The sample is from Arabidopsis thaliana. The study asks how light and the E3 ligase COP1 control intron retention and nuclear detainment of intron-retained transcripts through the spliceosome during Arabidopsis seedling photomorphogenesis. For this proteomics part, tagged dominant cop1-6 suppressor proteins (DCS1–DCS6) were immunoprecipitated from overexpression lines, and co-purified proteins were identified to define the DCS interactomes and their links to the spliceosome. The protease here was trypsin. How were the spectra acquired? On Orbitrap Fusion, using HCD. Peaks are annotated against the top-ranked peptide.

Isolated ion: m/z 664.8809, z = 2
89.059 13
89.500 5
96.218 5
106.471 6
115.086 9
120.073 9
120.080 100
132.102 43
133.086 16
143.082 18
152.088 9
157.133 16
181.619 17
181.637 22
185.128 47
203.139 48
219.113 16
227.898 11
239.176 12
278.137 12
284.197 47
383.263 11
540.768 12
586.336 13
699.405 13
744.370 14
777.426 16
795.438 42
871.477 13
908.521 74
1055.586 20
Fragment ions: 132.102 is y1 | 203.139 is y2 | 185.128 is b2 | 284.197 is b3 | 383.263 is b4 | 795.438 is b10 | 908.521 is b11 | 1055.586 is b12 | 777.426 is b10-H2O | 157.133 is a2 | 115.086 is internal AA-CO | 143.082 is internal AA | 219.113 is internal FA | 120.080 is immonium F
Suggested sequence: IAVVGGGPSGLFAAL
P(correct): 99%
Modified residues: none
Chemical formula: C62H101N15O17
Calculated mass: 1327.7500 Da
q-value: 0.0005
Measured neutral mass: 1327.747 Da
Termini: one end was not made by the enzyme